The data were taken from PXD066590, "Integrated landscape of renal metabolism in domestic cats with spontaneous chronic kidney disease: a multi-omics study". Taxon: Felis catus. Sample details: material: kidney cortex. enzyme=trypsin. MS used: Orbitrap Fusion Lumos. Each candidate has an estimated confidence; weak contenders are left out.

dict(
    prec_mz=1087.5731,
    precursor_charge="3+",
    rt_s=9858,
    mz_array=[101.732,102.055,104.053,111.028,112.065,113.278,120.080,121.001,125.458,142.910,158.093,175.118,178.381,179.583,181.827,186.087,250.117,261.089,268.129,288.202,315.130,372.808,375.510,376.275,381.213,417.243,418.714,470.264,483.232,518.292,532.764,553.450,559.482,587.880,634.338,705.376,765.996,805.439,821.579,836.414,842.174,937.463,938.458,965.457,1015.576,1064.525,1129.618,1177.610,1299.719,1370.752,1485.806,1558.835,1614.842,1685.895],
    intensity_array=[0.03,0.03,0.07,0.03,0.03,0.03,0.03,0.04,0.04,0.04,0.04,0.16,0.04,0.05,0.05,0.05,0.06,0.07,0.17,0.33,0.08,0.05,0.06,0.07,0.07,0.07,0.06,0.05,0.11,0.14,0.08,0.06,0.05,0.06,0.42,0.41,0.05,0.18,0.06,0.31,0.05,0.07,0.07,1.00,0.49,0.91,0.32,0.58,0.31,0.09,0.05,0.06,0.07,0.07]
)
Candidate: [TMT6plex]-AFADAMEVIPSTLAENAGLNPISTVTELR at M+1
ID confidence: 0.45
Competing matches: [TMT6plex]-AFADAMEVIPSTLAEN[Deamidated]AGLNPISTVTELR, 0.40
Either deamidation, or the instrument picked a heavier isotope.
Protein match: T-complex protein 1 subunit delta (CCT4, A0ABI7VRY6)
Peak identities (best match): 175.118 (y1+), 288.202 (y2+), 417.243 (y3+), 518.292 (y4+), 805.439 (y7+), 1015.576 (y9+), 1129.618 (y10+), 1299.719 (y12+), 1370.752 (y13+), 634.338 (b4+), 705.376 (b5+), 836.414 (b6+), 965.457 (b7+), 1064.525 (b8+), 1177.610 (b9+), 158.093 (y1-NH3+), 937.463 (a7+), 186.087 (internal NA), 261.089 (internal ME), 315.130 (internal AEN), 102.055 (imm(E)), 104.053 (imm(M)), 120.080 (imm(F)), 938.458 (a7+ 13C)